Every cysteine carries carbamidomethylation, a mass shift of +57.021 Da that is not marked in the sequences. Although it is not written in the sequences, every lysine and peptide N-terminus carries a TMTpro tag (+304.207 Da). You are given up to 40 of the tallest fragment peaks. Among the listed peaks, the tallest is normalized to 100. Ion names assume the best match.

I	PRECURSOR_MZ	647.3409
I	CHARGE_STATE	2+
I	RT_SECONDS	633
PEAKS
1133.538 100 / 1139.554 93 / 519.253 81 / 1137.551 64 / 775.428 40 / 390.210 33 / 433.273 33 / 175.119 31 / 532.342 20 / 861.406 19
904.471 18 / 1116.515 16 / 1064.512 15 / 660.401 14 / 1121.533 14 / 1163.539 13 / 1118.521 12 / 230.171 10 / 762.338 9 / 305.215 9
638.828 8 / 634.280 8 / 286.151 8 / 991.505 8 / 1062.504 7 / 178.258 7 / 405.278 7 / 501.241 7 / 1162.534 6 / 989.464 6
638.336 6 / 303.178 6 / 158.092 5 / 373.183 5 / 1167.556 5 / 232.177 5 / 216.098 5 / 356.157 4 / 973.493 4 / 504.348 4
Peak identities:
y1 +R	175.119
y2 +Q	303.178
y3 +S	390.210
y4 +E	519.253
y5 +D	634.280
y6 +Q	762.338
y7 +V	861.406
b1 +Q	433.273
b2 +V	532.342
b3 +Q	660.401
b4 +D	775.428
b5 +E	904.471
b6 +S	991.505
y1-NH3	158.092
y2-NH3	286.151
y3-NH3	373.183
y4-H2O	501.241
b6-H2O	973.493
a1	405.278
a2	504.348
precursor-H2O++	638.336
precursor-NH3++	638.828
int SQ	216.098
intact tag	305.215
Putative peptide: QVQDESQR (almost certain, 99%)
Modified residues: only the fixed ones; Calculated monoisotopic mass: 1292.6645 Da; Precursor mass error: +2.1 ppm; Share of listed intensity explained: 51%; Backbone bonds with an ion: 7 of 7; Protein match: Plectin (Plec, Q9QXS1); Location: 1647-1654; Taxon: Mus musculus; Stretches of unproven order: none

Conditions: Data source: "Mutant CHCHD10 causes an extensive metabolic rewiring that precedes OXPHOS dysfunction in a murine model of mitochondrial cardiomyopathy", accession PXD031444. Material from Mus musculus was analysed. Protease for the digest: trypsin. Mass spectrometer Orbitrap Fusion Lumos, fragmentation HCD.